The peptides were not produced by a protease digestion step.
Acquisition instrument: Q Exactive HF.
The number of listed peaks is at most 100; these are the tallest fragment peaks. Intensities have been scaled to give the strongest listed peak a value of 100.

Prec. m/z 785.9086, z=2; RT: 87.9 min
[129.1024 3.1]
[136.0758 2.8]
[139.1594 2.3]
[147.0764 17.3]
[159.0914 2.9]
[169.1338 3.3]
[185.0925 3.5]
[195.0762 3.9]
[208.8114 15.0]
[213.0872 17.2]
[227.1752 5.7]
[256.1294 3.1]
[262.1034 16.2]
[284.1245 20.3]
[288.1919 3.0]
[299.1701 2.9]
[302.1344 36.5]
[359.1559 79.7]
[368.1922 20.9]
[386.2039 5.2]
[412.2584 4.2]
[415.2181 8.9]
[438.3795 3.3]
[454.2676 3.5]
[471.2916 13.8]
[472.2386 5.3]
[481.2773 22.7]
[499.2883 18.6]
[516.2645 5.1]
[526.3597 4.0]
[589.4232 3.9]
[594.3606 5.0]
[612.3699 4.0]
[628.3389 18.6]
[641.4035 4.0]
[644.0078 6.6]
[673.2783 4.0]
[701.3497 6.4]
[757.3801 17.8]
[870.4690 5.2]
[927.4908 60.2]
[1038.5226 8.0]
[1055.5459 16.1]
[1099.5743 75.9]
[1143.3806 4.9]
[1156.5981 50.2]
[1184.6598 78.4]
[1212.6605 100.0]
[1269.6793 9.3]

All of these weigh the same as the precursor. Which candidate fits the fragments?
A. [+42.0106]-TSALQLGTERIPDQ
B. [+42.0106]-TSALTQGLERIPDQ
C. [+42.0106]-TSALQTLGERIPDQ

B: [+42.0106]-TSALTQGLERIPDQ. Matched b and y ions stand at 12 for A, 17 for B and 13 for C.

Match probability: 99%
Fragment ions: y1 = 147.08; y2 = 262.10; y3 = 359.16; y4 = 472.24; y5 = 628.34; y6 = 757.38; y7 = 870.47; y8 = 927.49; y9 = 1055.55; y10 = 1156.60; y11 = 1269.68; b3 = 302.13; b4 = 415.22; b5 = 516.26; b7 = 701.35; b10 = 1099.57; b11 = 1212.66; y9-NH3 = 1038.52; b2-H2O = 213.09; b3-H2O = 284.12; a11 = 1184.66; int QGL = 299.17